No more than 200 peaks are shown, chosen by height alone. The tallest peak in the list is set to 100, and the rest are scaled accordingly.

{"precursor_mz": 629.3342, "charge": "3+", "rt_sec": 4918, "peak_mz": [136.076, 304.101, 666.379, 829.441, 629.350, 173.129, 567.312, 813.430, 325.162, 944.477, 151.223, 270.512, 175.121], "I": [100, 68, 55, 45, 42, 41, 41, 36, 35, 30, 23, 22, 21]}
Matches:
1. VVHTVGGYMLYVATTFK: 90%
Chemical formula: C89H136N20O23S; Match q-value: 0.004; From protein: Acetyl-coenzyme A synthetase, cytoplasmic (ACSS2, Q9NR19); Residues: 326-342; Residues the ladder does not order: V1-Y8, M9-L10, A13-K17
Assigned peaks:
ion	m/z
immonium Y	136.076
y5+	567.312
y6+	666.379
b8+	813.430
y7+	829.441

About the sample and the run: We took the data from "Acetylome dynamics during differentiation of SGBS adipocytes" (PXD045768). Derived from Homo sapiens. Proteins were digested with trypsin. Instrument: Q Exactive HF.